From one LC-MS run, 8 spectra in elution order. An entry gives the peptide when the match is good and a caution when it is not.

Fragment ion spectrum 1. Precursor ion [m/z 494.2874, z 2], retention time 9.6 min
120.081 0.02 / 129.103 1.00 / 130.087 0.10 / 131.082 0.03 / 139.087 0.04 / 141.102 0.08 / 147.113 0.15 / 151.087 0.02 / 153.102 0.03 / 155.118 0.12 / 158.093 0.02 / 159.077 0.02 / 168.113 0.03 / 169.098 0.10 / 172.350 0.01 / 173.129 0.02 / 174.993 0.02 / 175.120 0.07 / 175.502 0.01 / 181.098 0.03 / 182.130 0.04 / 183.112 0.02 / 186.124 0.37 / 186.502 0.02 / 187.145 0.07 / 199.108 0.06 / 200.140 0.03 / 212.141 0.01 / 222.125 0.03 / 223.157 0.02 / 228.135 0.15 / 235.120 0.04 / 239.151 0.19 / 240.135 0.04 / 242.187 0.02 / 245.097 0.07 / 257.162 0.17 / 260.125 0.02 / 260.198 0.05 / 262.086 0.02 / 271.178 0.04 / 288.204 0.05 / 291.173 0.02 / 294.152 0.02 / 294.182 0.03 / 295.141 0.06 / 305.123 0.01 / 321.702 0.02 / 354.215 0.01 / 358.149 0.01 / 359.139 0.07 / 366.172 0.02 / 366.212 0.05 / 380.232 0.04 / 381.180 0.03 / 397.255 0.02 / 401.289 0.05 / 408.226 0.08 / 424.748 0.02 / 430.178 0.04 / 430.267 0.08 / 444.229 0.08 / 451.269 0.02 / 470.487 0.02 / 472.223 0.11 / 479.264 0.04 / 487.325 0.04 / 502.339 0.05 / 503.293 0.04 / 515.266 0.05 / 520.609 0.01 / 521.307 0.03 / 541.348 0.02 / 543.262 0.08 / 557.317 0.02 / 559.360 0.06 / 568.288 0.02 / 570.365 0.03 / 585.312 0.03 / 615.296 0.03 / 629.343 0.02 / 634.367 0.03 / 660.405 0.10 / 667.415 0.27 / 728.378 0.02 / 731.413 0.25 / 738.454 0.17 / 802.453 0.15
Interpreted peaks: 147.113: y1 +K, 260.198: y2 +I, 487.325: y4 +NI, 634.367: y5 +M[+15.9949], 731.413: y6 +P, 366.212: y6 2+, 802.453: y7 +A, 186.124: b2 +GK, 257.162: b3 +A, 354.215: b4 +P, 615.296: b6 +M[+15.9949]N, 728.378: b7 +I, 129.103: y1-H2O, 130.087: y1-NH3, 242.187: y2-H2O, 570.365: y5-CH4SO, 667.415: y6-CH4SO, 738.454: y7-CH4SO, 168.113: b2-H2O, 169.098: b2-NH3, 239.151: b3-H2O, 240.135: b3-NH3, 359.139: int(PM[+15.9949]N), 430.178: int(APM[+15.9949]N), 444.229: int(KAPM[+15.9949]), 472.223: int(PM[+15.9949]NI), 585.312: int(PM[+15.9949]NII)
ID: GKAPM[+15.9949]NIIK (confidence 99%)

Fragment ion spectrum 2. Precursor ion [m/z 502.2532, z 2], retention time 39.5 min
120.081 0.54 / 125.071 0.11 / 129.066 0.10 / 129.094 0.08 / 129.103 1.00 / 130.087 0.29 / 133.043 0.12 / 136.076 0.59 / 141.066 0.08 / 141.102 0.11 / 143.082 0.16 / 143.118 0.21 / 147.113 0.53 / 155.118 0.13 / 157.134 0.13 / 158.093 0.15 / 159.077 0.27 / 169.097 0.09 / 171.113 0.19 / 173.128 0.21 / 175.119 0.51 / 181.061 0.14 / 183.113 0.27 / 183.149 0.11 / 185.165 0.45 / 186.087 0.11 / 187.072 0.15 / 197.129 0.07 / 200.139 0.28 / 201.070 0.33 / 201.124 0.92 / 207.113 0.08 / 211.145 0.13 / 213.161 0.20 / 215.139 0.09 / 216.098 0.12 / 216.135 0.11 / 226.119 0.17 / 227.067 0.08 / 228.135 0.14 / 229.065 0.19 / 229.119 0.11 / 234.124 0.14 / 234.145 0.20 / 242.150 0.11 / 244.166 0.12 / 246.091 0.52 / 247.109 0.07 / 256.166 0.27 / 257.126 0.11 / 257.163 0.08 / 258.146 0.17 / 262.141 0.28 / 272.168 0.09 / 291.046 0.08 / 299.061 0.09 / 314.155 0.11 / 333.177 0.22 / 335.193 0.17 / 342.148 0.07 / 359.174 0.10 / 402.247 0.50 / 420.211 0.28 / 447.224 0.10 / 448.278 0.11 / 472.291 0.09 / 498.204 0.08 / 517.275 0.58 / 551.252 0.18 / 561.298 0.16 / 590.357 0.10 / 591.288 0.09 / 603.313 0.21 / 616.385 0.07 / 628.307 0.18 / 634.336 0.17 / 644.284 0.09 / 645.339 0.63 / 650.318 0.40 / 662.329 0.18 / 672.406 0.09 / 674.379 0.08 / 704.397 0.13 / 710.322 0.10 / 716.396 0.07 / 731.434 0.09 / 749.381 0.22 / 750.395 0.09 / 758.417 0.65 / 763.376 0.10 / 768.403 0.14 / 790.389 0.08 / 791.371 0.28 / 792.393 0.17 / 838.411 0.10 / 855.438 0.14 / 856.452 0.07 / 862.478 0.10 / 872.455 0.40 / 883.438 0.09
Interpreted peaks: 175.119: y1 +R, 402.247: y3 +NI, 517.275: y4 +D, 645.339: y5 +Q, 758.417: y6 +L, 872.455: y7 +N, 246.091: b2 +MN, 359.174: b3 +L, 158.093: y1-NH3, 628.307: y5-NH3, 855.438: y7-NH3, 229.065: b2-NH3, 342.148: b3-NH3
ID: MNLQDNIR (confidence 99%)

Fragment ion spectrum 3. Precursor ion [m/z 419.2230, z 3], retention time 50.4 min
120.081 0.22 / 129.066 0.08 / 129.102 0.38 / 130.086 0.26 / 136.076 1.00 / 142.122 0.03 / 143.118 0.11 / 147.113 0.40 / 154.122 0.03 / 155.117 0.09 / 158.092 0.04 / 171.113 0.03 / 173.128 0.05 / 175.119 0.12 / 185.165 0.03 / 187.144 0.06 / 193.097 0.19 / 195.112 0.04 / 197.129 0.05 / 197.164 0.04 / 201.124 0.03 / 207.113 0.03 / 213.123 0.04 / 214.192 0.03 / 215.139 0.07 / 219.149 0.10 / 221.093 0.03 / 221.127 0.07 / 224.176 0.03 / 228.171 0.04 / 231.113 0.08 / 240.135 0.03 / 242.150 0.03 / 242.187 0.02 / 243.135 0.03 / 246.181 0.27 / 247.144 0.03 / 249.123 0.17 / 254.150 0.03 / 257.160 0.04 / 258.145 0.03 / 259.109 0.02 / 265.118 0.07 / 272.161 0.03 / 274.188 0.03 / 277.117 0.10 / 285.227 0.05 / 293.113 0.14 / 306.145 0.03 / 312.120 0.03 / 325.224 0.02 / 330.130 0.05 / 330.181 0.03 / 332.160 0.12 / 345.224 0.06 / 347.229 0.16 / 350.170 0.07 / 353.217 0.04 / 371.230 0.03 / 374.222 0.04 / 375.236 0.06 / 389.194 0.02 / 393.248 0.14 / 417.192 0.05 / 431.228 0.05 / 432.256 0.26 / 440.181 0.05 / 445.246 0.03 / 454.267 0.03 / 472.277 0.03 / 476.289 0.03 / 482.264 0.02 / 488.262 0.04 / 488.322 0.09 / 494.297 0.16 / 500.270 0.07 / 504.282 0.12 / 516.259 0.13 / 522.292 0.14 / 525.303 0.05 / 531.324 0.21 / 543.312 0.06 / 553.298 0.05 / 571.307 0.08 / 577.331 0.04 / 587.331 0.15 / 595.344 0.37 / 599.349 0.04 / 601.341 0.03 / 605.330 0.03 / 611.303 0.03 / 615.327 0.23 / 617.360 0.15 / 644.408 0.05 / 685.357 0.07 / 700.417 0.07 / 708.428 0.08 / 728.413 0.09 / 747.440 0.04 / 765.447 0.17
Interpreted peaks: 147.113: y1 +K, 246.181: y2 +V, 393.248: y3 +F, 197.129: y3 2+, 522.292: y4 +E, 685.357: y5 +Y, 242.187: b2 +KI, 371.230: b3 +E, 500.270: b4 +E, 571.307: b5 +A, 129.102: y1-H2O, 130.086: y1-NH3, 228.171: y2-H2O, 375.236: y3-H2O, 504.282: y4-H2O, 224.176: b2-H2O, 353.217: b3-H2O, 482.264: b4-H2O, 553.298: b5-H2O, 214.192: a2, 472.277: a4, 543.312: a5, 312.120: int(EEA-H2O), 330.130: int(EEA), 440.181: int(YEF), 120.081: Imm-F, 136.076: Imm-Y
ID: KIEEAYEFVK (confidence 99%)

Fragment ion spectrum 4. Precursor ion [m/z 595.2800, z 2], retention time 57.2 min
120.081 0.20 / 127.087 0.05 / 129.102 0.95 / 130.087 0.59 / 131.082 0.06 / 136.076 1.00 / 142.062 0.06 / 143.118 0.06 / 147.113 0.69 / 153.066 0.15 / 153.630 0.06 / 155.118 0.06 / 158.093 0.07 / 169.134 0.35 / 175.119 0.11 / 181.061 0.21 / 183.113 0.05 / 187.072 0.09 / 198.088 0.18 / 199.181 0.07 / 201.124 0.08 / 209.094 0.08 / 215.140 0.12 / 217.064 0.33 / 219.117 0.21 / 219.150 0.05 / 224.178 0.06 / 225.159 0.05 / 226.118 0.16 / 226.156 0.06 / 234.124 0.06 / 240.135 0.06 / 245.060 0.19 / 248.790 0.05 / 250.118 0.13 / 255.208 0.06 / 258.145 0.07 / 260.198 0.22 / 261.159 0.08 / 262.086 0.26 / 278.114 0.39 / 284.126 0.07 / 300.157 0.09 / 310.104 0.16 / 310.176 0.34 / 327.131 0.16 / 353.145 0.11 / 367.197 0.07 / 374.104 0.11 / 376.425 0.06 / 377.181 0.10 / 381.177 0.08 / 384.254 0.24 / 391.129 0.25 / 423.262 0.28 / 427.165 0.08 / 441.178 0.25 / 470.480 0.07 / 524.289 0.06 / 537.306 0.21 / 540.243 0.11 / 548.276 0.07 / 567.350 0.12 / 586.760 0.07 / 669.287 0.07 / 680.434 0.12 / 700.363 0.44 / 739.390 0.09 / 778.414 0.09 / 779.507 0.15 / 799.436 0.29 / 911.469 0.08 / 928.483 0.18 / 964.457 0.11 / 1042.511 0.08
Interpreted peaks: 147.113: y1 +K, 260.198: y2 +L, 423.262: y3 +Y, 537.306: y4 +N, 700.363: y5 +Y, 799.436: y6 +V, 928.483: y7 +E, 1042.511: y8 +N, 262.086: b2 +M[+15.9949]N, 391.129: b3 +E, 129.102: y1-H2O, 130.087: y1-NH3, 198.088: b2-CH4SO, 245.060: b2-NH3, 327.131: b3-CH4SO, 374.104: b3-NH3, 586.760: p-NH3 2+, 377.181: int(VYN), 441.178: int(YNY), 540.243: int(VYNY), 136.076: Imm-Y
ID: M[+15.9949]NEVYNYLK (confidence 99%)

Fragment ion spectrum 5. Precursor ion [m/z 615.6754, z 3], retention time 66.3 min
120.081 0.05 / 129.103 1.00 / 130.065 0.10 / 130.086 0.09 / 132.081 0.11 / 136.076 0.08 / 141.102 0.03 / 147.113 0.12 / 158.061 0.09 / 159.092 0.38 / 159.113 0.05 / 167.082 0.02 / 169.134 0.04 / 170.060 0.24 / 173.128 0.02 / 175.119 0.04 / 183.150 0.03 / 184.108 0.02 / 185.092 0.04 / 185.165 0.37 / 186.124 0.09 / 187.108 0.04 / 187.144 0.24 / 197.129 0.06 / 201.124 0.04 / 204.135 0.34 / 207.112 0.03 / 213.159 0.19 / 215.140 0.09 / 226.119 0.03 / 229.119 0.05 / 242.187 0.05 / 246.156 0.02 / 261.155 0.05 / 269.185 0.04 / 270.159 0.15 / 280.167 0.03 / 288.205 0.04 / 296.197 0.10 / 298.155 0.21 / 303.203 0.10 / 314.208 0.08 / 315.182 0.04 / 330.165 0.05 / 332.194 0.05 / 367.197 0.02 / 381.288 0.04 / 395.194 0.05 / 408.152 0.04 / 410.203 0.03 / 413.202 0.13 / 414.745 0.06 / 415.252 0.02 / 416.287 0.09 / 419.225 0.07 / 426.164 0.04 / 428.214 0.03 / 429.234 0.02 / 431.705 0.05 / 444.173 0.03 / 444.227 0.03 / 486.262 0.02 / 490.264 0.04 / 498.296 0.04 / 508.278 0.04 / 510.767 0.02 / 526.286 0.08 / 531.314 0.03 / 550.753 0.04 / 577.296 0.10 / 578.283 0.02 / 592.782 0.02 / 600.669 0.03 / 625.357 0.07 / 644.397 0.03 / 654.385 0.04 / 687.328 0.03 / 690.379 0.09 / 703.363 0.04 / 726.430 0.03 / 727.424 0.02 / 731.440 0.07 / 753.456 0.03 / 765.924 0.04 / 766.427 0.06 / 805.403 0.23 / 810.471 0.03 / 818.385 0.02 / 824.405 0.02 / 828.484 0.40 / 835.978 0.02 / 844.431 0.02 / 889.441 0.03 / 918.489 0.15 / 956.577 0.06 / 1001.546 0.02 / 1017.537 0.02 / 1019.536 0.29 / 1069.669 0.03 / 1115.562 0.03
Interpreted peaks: 147.113: y1 +K, 204.135: y2 +G, 303.203: y3 +V, 416.287: y4 +L, 531.314: y5 +D, 644.397: y6 +L, 828.484: y8 +PS, 414.745: y8 2+, 956.577: y9 +K, 1069.669: y10 +L, 765.924: y15 2+, 315.182: b2 +WK, 444.227: b3 +E, 889.441: b8, 1017.537: b9 +K, 129.103: y1-H2O, 130.086: y1-NH3, 186.124: y2-H2O, 187.108: y2-NH3, 810.471: y8-H2O, 298.155: b2-NH3, 413.202: int(PSLD), 429.234: int(SLDL), 526.286: int(PSLDL), 625.357: int(PSLDLV), 159.092: Imm-W, 766.427: y15 2+ 13C
ID: WKEGSSTLKPSLDLVGK (confidence 99%)

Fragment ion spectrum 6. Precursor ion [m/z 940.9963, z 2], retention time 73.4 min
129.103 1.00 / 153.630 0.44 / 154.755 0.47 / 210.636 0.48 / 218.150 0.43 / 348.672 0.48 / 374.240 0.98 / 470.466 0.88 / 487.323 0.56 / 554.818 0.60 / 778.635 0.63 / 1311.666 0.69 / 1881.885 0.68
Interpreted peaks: 218.150: y2 +AK, 374.240: y4 +GV, 487.323: y5 +I, 1311.666: y12, 129.103: y1-H2O
ID: KEAGAISWADEHVIGVAK (confidence 60%)

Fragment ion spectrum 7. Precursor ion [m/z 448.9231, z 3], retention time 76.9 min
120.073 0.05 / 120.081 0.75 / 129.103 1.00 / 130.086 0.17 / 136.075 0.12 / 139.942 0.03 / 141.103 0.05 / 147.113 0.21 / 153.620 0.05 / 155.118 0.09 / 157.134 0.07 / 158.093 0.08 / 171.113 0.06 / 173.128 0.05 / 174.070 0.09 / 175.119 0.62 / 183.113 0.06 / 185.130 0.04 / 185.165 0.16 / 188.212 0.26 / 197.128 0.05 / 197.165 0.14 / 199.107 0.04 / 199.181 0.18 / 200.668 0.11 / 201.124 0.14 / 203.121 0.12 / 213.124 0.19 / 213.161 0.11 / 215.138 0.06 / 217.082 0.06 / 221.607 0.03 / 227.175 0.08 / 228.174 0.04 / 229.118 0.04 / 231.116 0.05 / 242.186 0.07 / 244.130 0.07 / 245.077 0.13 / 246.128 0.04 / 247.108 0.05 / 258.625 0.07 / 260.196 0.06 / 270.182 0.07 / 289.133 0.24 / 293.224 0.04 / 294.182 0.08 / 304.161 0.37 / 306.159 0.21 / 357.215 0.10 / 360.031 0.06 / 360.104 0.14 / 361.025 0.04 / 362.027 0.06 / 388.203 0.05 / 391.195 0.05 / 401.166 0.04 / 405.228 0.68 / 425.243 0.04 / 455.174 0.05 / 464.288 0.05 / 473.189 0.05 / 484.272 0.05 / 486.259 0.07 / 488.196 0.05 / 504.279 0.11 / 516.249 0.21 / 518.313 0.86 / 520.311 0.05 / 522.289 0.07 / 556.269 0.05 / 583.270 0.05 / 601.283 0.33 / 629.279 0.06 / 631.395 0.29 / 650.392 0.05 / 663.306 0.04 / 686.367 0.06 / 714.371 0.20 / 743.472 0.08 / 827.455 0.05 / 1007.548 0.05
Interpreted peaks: 175.119: y1 +R, 306.159: y2 +M, 405.228: y3 +V, 203.121: y3 2+, 518.313: y4 +I, 631.395: y5 +L, 242.186: b2 +IK, 357.215: b3 +D, 486.259: b4 +E, 601.283: b5 +D, 714.371: b6 +I, 827.455: b7 +L, 520.311: b9 2+ +IV, 158.093: y1-NH3, 289.133: y2-NH3, 388.203: y3-NH3, 583.270: b5-H2O, 360.104: int(DED), 473.189: int(DEDI), 488.196: int(KDED)
ID: IKDEDILIVMR (confidence 98%)

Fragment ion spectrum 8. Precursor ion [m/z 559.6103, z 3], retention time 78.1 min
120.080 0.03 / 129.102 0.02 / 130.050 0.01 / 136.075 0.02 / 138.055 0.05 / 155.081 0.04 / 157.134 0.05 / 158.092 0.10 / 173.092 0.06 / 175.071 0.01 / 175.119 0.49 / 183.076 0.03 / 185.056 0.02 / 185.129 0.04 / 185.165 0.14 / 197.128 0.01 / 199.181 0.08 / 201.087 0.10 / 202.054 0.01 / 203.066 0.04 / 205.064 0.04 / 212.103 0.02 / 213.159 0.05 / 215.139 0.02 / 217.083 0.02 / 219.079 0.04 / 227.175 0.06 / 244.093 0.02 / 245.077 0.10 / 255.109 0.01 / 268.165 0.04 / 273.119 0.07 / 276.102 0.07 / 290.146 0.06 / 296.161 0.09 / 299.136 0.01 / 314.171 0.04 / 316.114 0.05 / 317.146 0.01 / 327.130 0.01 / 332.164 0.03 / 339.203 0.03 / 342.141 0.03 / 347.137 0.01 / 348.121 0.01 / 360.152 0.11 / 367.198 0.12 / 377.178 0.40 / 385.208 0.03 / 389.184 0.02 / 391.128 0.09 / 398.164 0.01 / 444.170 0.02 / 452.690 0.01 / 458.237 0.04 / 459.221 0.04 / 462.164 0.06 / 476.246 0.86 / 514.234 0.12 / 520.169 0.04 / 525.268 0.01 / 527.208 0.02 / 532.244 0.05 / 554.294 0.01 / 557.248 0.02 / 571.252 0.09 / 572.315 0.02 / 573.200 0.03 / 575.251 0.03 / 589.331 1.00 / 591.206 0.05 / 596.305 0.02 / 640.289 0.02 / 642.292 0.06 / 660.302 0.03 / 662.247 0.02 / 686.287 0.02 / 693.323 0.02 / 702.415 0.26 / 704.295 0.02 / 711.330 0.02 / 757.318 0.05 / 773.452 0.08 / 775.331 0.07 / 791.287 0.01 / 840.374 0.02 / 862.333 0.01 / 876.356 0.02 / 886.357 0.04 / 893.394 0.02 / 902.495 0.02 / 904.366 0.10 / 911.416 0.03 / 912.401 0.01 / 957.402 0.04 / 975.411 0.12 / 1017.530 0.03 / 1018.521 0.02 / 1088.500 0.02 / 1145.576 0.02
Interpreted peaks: 175.119: y1 +R, 290.146: y2 +D, 377.178: y3 +S, 476.246: y4 +V, 589.331: y5 +L, 702.415: y6 +I, 773.452: y7 +A, 902.495: y8 +E, 1017.530: y9 +D, 1145.576: y11 +GA, 201.087: b2 +EA, 314.171: b3 +L, 385.208: b4 +A, 532.244: b5 +M[+15.9949], 660.302: b7 +GA, 775.331: b8 +D, 904.366: b9 +E, 975.411: b10 +A, 1088.500: b11 +I, 158.092: y1-NH3, 273.119: y2-NH3, 360.152: y3-NH3, 458.237: y4-H2O, 459.221: y4-NH3, 183.076: b2-H2O, 296.161: b3-H2O, 367.198: b4-H2O, 514.234: b5-H2O, 525.268: b6-CH4SO, 571.252: b6-H2O, 596.305: b7-CH4SO, 642.292: b7-H2O, 711.330: b8-CH4SO, 757.318: b8-H2O, 840.374: b9-CH4SO, 886.357: b9-H2O, 911.416: b10-CH4SO, 957.402: b10-H2O, 173.092: a2, 157.134: int(AL-CO), 175.071: int(SD-CO), 185.056: int(SD-H2O), 185.129: int(AL), 185.165: int(LV-CO), 199.181: int(IL-CO), 203.066: int(SD), 205.064: int(M[+15.9949]G), 213.159: int(LV), 217.083: int(DE-CO), 219.079: int(AM[+15.9949]), 227.175: int(IL), 244.093: int(GAD), 245.077: int(DE), 276.102: int(AM[+15.9949]G), 316.114: int(ADE), 332.164: int(LAM[+15.9949]), 347.137: int(AM[+15.9949]GA), 389.184: int(LAM[+15.9949]G), 391.128: int(M[+15.9949]GAD)
ID: EALAM[+15.9949]GADEAILVSDR (confidence 99%)

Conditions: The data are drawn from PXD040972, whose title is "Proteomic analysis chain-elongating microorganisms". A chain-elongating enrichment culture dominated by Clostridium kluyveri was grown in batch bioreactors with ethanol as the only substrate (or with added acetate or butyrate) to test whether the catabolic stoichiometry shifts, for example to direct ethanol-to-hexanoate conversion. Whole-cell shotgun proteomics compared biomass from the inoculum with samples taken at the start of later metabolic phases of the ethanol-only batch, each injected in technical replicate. Conditions of this sample: organism: Clostridium kluyveri-dominated enrichment culture; material: cell pellet; medium: mineral medium. The digestion used trypsin. Acquisition details: instrument Q Exactive, fragmentation HCD.